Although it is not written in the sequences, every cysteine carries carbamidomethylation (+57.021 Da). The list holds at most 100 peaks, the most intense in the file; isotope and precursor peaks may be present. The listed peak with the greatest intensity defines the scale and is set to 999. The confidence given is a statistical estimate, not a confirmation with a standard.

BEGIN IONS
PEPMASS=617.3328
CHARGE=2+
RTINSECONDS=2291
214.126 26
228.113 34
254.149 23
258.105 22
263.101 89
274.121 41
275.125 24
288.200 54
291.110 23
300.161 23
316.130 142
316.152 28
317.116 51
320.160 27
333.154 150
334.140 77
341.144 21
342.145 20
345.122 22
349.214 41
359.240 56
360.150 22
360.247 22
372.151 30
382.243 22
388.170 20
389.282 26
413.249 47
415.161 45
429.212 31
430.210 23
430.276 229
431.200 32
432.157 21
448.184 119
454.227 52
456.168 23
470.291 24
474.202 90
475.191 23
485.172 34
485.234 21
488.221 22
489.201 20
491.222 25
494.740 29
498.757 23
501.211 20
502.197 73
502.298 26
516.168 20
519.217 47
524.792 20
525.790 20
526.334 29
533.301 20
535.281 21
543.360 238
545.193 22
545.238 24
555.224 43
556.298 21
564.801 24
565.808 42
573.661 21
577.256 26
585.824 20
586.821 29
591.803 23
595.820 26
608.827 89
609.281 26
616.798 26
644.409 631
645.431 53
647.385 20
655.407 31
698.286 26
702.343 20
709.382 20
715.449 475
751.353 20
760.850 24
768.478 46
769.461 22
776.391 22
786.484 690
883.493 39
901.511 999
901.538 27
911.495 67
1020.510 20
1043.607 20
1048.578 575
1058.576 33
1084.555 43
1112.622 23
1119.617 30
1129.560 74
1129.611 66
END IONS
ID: NAFDAATIAALR
Certainty: 99%
Modified residues: none
Chemical formula: C54H88N16O17
Calculated monoisotopic mass: 1232.6513 Da
Matched intensity: 69%
Bond coverage: 10 of 11
Source protein: Methylglutaconyl-CoA hydratase (CCNA_02251, A0A0H3CA75)
Protein positions: 43-54
Labelled peaks: y9 at 901.511, y8 at 786.484, y6 at 644.409, y10 at 1048.578, y7 at 715.449, y5 at 543.360, y4 at 430.276, b3 at 333.154, b3-NH3 at 316.130, b4 at 448.184, int. FD at 263.101, int. AFD at 334.140, b5-NH3 at 502.197, y3 at 359.240, y2 at 288.200, y4-NH3 at 413.249, b5 at 519.217, y8-H2O at 768.478, y9-H2O at 883.493, y11 at 1119.617, y5-NH3 at 526.334, a5 at 491.222, y3 iso1 at 360.247, y8-NH3 at 769.461, b5-H2O at 501.211, y10++ at 524.792

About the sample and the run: Taxonomy: Caulobacter vibrioides NA1000. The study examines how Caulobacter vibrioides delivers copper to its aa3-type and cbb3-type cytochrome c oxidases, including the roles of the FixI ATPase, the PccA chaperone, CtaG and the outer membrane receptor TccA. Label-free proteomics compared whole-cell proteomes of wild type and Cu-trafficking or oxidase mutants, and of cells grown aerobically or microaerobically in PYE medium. Sample details: strain: NA1000; material: whole cells. Digestion protease: trypsin. These spectra were measured on timsTOF Pro.